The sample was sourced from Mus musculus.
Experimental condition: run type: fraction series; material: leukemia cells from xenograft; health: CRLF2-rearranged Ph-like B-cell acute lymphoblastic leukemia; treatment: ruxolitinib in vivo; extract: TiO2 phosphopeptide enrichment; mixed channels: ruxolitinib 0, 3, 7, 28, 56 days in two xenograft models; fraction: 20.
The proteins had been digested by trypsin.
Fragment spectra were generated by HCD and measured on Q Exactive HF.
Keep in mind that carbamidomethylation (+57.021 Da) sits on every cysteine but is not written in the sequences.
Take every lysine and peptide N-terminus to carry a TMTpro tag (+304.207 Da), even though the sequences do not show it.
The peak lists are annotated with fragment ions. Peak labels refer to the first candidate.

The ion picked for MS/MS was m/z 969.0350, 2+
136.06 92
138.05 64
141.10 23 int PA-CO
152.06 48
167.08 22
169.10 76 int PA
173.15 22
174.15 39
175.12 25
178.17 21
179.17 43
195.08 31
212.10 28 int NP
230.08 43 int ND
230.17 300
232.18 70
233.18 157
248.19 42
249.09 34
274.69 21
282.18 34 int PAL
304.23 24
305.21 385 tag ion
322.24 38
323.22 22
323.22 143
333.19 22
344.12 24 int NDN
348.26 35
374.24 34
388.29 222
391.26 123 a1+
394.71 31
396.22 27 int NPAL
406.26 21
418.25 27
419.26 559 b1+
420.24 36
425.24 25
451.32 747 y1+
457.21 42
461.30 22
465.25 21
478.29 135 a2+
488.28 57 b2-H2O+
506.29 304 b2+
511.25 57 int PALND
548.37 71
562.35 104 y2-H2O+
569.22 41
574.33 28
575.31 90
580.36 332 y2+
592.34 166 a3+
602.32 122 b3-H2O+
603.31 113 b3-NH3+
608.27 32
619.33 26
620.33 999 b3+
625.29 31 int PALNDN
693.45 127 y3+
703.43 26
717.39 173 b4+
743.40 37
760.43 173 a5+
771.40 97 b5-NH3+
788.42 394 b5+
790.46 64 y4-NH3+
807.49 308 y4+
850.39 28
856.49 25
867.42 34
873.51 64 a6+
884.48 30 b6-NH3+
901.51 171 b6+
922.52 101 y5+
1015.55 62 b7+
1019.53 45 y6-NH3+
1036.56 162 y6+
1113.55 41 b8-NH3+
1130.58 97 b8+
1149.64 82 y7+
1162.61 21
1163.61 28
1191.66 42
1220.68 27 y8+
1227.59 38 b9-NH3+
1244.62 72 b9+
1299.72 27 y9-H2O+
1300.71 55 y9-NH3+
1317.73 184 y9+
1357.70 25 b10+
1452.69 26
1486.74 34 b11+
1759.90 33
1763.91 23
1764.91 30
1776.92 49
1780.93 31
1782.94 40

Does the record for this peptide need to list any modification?
Negative.

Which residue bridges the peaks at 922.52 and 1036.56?
Here the gap is 114.04, a match for asparagine (N) with its residue mass of 114.04.

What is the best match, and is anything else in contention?
NSNPALNDNLEK
Conf.: firm
Other candidates: none close

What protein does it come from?
Chloride intracellular channel protein 1 (Clic1, Q9Z1Q5), residues 120 to 131.

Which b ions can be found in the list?
b1, b2, b3, b4, b5, b6, b7, b8, b9, b10 and b11.